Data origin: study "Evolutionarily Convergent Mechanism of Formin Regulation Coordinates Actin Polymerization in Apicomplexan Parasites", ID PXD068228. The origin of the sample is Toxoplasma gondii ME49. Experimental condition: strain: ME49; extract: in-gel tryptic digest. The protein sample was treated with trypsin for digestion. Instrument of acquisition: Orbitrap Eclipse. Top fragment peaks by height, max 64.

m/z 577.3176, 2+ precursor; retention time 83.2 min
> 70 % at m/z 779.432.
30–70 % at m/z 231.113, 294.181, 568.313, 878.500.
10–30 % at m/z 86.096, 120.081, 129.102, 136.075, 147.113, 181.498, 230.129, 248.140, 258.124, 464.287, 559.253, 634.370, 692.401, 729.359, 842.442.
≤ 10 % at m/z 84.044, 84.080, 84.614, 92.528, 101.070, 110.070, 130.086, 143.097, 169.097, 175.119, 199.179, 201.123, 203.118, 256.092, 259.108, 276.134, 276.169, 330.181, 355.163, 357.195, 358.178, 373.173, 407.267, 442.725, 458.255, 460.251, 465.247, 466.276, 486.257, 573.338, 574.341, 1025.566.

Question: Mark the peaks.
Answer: 147.113 is y1, 294.181 is y2, 407.267 is y3, 464.287 is y4, 692.401 is y6, 779.432 is y7, 878.500 is y8, 1025.566 is y9, 276.134 is b2, 129.102 is y1-H2O, 130.086 is y1-NH3, 276.169 is y2-H2O, 258.124 is b2-H2O, 259.108 is b2-NH3, 357.195 is b3-H2O, 358.178 is b3-NH3, 559.253 is b5-H2O, 729.359 is b7-H2O, 842.442 is b8-H2O, 101.070 is a1, 248.140 is a2, 568.313 is p-H2O^2+, 373.173 is internal-SDLG, 84.044 is immonium Q-NH3, 84.080 is immonium K-NH3, 86.096 is immonium L/I, 120.081 is immonium F

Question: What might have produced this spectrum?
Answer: QFVSDLGLFK (prob. 99%)

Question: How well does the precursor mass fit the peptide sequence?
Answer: The calculated value is m/z 577.3162, and the resulting error is +2.4 ppm.

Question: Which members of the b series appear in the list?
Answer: b2.